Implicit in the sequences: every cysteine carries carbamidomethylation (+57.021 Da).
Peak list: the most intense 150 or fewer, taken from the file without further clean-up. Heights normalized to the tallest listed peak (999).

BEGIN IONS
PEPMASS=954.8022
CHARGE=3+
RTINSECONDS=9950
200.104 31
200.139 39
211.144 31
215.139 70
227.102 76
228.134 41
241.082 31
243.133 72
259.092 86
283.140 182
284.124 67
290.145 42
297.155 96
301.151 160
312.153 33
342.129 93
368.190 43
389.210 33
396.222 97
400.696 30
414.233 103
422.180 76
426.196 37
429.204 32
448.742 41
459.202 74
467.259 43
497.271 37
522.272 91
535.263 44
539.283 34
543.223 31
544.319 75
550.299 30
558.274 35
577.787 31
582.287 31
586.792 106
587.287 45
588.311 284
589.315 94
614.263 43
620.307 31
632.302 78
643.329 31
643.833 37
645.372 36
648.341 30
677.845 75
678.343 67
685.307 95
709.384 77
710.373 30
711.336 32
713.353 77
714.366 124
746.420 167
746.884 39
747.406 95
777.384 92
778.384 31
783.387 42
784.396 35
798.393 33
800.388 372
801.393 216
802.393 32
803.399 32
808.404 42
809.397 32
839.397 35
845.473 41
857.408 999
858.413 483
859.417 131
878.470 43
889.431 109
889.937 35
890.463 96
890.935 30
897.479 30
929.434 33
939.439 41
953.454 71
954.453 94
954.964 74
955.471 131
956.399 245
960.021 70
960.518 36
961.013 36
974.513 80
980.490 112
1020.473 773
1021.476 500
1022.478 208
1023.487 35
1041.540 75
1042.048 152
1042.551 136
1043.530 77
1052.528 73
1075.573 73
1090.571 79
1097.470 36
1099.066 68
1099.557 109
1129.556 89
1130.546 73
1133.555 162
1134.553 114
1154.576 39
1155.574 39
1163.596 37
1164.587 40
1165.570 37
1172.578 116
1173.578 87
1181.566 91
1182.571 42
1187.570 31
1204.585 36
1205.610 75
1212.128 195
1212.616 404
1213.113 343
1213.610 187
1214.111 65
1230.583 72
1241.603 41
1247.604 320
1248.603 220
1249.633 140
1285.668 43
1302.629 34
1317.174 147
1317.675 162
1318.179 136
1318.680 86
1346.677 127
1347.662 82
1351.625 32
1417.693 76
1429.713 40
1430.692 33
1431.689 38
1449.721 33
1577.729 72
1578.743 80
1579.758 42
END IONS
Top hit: [+43.0058]-EKITAQSIEELCAVNLYGPDAQVDR
Probability: 0.99
Modified residues: carbamylation on the N-terminus
Precursor error: -0.6 ppm
Explained intensity: 54%
Source protein: DNA-dependent protein kinase catalytic subunit (PRKDC, P78527)
Residues: 1421-1445
Species: Homo sapiens
Interpreted peaks: 200.104 (int(AQ)), 200.139 (int(NL-CO)), 215.139 (int(IT)), 228.134 (int(NL)), 241.082 (int(EE-H2O)), 243.133 (int(IE)), 259.092 (int(EE)), 283.140 (b2-H2O+), 284.124 (b2-NH3+), 290.145 (y2+), 301.151 (b2+), 389.210 (y3+), 396.222 (b3-H2O+), 400.696 (y7++), 414.233 (b3+), 429.204 (y8++), 448.742 (b8-H2O++), 497.271 (b4-H2O+), 522.272 (b9++), 558.274 (y10-H2O++), 577.787 (b10-H2O++), 586.792 (b10++), 588.311 (y5+), 589.315 (y5+ isotope), 643.329 (b11++), 643.833 (b11++ isotope), 714.366 (b6+), 783.387 (b7-H2O+), 784.396 (b7-H2O+ isotope), 800.388 (y7+), 801.393 (y7+ isotope), 802.393 (y7+ 2nd isotope), 803.399 (y7+ 3rd isotope), 808.404 (b14++), 839.397 (y8-H2O+), 857.408 (y8+), 858.413 (y8+ isotope), 859.417 (y8+ 2nd isotope), 897.479 (b8-NH3+), 1020.473 (y9+), 1021.476 (y9+ isotope), 1022.478 (y9+ 2nd isotope), 1023.487 (y9+ 3rd isotope), 1043.530 (b9+), 1129.556 (b20-NH3++), 1133.555 (y10+), 1134.553 (y10+ isotope), 1154.576 (b10-H2O+), 1155.574 (b10-H2O+ isotope), 1165.570 (y21-H2O++), 1172.578 (b10+), 1173.578 (b10+ isotope), 1230.583 (y11-NH3+), 1247.604 (y11+), 1248.603 (y11+ isotope), 1285.668 (b11+), 1346.677 (y12+), 1417.693 (y13+), 1431.689 (precursor++), 1577.729 (y14+), 1578.743 (y14+ isotope), 1579.758 (y14+ 2nd isotope)

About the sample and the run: organism=Homo sapiens. Conditions of this sample: strain: LoVo. Protease used: trypsin. Tandem mass spectra were obtained by HCD.